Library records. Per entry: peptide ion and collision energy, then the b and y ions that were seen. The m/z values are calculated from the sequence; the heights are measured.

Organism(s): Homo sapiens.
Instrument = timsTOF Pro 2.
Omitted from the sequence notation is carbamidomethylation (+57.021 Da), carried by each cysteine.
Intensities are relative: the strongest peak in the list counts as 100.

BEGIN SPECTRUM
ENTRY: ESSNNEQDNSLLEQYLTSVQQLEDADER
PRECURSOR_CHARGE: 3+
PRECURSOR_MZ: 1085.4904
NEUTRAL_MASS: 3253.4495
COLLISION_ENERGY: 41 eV
304.16 [56] y2
490.23 [63] y4
532.20 [52] b5
552.25 [100] y9++
601.79 [52] y10++
605.25 [91] y5
645.30 [84] y11++
695.83 [54] y12++
734.30 [27] y6
752.37 [92] y13++
789.30 [41] b7
833.90 [57] y14++
847.38 [41] y7
904.33 [40] b8
975.44 [71] y8
1103.50 [45] y9
1105.40 [65] b10
1202.56 [23] y10
1218.49 [38] b11
1289.60 [40] y11
1331.57 [28] b12
1390.64 [23] y12
1460.61 [26] b13
END SPECTRUM

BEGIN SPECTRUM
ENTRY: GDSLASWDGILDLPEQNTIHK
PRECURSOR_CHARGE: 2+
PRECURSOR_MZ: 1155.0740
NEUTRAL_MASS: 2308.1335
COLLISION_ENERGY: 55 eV
444.21 [100] b5
717.32 [39] b7
832.35 [51] b8
889.37 [47] b9
966.50 [30] y8
1002.45 [44] b10
1079.58 [25] y9
1194.61 [19] y10
END SPECTRUM

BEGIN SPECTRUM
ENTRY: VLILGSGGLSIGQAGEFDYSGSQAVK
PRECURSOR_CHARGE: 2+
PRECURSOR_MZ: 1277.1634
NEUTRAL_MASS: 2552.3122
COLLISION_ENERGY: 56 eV
326.24 [100] b3
496.35 [55] b5
532.31 [63] y5
589.33 [53] y6
676.36 [74] y7
810.51 [87] b9
839.43 [43] y8
897.54 [57] b10
954.45 [72] y9
1010.62 [35] b11
1230.56 [51] y11
1287.59 [64] y12
1358.62 [87] y13
1543.70 [29] y15
END SPECTRUM

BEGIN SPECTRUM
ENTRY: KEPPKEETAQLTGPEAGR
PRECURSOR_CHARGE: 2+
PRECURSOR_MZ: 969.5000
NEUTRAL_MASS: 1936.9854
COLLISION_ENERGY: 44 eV
355.20 [100] b3
529.27 [91] y5
586.29 [75] y6
928.48 [46] y9
939.48 [8] b8
END SPECTRUM

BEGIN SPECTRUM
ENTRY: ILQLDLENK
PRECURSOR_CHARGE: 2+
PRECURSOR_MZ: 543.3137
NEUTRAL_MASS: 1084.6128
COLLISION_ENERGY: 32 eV
390.20 [92] y3
503.28 [56] y4
583.34 [46] b5
618.31 [74] y5
731.39 [35] y6
859.45 [100] y7
939.51 [77] b8
972.54 [25] y8
END SPECTRUM

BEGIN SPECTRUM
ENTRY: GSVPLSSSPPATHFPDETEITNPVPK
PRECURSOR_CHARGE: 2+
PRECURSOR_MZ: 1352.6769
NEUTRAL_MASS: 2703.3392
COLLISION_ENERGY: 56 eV
440.29 [100] y4
454.27 [43] b5
554.33 [71] y5
655.38 [59] y6
768.46 [66] y7
998.55 [35] y9
1081.55 [68] b12
1218.61 [92] b13
1339.67 [66] y12
END SPECTRUM

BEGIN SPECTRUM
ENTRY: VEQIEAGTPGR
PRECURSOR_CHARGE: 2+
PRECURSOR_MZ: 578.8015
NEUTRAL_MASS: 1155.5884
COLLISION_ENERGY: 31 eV
329.19 [19] y3
357.18 [28] b3
430.24 [18] y4
470.26 [16] b4
487.26 [34] y5
558.30 [100] y6
599.30 [16] b5
670.34 [21] b6
687.34 [67] y7
800.43 [29] y8
928.48 [10] y9
1057.53 [24] y10
END SPECTRUM

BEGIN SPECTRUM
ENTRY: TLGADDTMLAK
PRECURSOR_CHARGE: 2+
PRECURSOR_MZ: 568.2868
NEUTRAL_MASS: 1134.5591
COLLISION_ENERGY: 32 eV
331.23 [47] y3
462.27 [55] y4
678.35 [49] y6
793.38 [31] y7
864.41 [29] y8
921.43 [100] y9
END SPECTRUM

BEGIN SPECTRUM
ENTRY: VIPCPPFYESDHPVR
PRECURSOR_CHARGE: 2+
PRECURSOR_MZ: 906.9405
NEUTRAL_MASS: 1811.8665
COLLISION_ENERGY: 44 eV
310.21 [34] b3
371.24 [70] y3
470.24 [11] b4
508.30 [51] y4
710.36 [33] y6
839.40 [53] y7
1002.46 [48] y8
1149.53 [10] y9
1246.59 [23] y10
1343.64 [100] y11
1600.72 [39] y13
END SPECTRUM

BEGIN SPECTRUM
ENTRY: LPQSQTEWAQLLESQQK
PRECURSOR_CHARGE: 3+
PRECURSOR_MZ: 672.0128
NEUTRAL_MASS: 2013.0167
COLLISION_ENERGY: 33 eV
339.20 [48] b3
426.23 [50] b4
487.27 [55] y8++
490.26 [65] y4
554.29 [34] b5
619.30 [100] y5
655.34 [51] b6
732.39 [79] y6
784.38 [37] b7
845.47 [85] y7
970.46 [49] b8
973.53 [28] y8
1041.50 [13] b9
1044.57 [28] y9
1169.56 [18] b10
1282.64 [41] b11
END SPECTRUM

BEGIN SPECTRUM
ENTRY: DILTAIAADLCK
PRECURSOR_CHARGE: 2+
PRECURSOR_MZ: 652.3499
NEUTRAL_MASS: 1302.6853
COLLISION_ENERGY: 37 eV
229.12 [69] b2
307.14 [25] y2
342.20 [26] b3
420.23 [36] y3
443.25 [36] b4
514.29 [49] b5
535.25 [47] y4
606.29 [36] y5
627.37 [33] b6
677.33 [100] y6
790.41 [40] y7
861.45 [28] y8
962.50 [30] y9
1075.58 [29] y10
END SPECTRUM

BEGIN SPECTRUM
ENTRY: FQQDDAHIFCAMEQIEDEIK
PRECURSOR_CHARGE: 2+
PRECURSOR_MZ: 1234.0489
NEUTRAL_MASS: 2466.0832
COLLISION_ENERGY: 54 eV
260.20 [25] y2
276.13 [37] b2
389.24 [49] y3
404.19 [18] b3
504.27 [34] y4
519.22 [47] b4
633.31 [100] y5
634.25 [33] b5
705.28 [51] b6
746.39 [51] y6
842.34 [79] b7
874.45 [25] y7
955.43 [67] b8
1003.49 [25] y8
1102.50 [55] b9
1134.53 [16] y9
1205.57 [31] y10
1262.53 [10] b10
1333.56 [17] b11
1365.60 [16] y11
1464.60 [19] b12
1512.67 [12] y12
1593.65 [13] b13
1625.76 [7] y13
END SPECTRUM